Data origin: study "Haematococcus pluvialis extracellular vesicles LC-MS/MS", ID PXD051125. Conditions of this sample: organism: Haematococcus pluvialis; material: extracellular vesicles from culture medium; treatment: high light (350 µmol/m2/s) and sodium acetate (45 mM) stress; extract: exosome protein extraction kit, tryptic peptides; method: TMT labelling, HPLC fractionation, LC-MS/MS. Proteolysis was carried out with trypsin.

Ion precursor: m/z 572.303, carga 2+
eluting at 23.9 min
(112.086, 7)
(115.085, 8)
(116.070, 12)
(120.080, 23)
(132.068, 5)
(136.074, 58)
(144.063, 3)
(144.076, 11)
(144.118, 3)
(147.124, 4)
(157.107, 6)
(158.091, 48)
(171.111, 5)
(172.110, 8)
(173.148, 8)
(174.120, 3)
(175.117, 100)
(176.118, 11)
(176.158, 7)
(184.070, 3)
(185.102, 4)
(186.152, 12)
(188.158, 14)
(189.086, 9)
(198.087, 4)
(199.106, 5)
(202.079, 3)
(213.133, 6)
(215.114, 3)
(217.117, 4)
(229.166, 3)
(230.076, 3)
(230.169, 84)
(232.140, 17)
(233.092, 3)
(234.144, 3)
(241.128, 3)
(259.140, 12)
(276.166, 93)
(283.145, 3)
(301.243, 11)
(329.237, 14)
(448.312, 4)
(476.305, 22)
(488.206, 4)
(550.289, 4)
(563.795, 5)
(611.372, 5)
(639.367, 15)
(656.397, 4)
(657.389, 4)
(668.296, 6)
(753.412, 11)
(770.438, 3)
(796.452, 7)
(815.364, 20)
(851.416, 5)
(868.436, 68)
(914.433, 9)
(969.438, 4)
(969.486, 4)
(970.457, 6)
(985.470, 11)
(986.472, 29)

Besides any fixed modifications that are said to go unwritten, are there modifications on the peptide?
Yes, it has a TMT 6/10/11-plex tag on the N-terminus.

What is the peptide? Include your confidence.
#1 (+229.16)-VFYNDTR, 0.95

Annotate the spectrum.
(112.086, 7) Imm-R-NH3
(115.085, 8) ?
(116.070, 12) ?
(120.080, 23) Imm-F
(132.068, 5) ?
(136.074, 58) Imm-Y
(144.063, 3) ?
(144.076, 11) ?
(144.118, 3) ?
(147.124, 4) ?
(157.107, 6) y1-H2O
(158.091, 48) y1-NH3
(171.111, 5) ?
(172.110, 8) ?
(173.148, 8) ?
(174.120, 3) ?
(175.117, 100) y1
(176.118, 11) ?
(176.158, 7) ?
(184.070, 3) ?
(185.102, 4) ?
(186.152, 12) ?
(188.158, 14) ?
(189.086, 9) ?
(198.087, 4) ?
(199.106, 5) ?
(202.079, 3) internal-ND-CO
(213.133, 6) ?
(215.114, 3) ?
(217.117, 4) ?
(229.166, 3) ?
(230.076, 3) internal-ND
(230.169, 84) intact tag
(232.140, 17) ?
(233.092, 3) ?
(234.144, 3) ?
(241.128, 3) ?
(259.140, 12) y2-NH3
(276.166, 93) y2
(283.145, 3) ?
(301.243, 11) a1
(329.237, 14) b1
(448.312, 4) a2
(476.305, 22) b2
(488.206, 4) y4-NH3
(550.289, 4) ?
(563.795, 5) ?
(611.372, 5) a3
(639.367, 15) b3
(656.397, 4) ?
(657.389, 4) ?
(668.296, 6) y5
(753.412, 11) b4
(770.438, 3) ?
(796.452, 7) ?
(815.364, 20) y6
(851.416, 5) b5-NH3
(868.436, 68) b5
(914.433, 9) ?
(969.438, 4) ?
(969.486, 4) b6
(970.457, 6) ?
(985.470, 11) ?
(986.472, 29) ?

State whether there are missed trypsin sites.
No site was missed.

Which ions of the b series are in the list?
b1, b2, b3, b4, b5 and b6.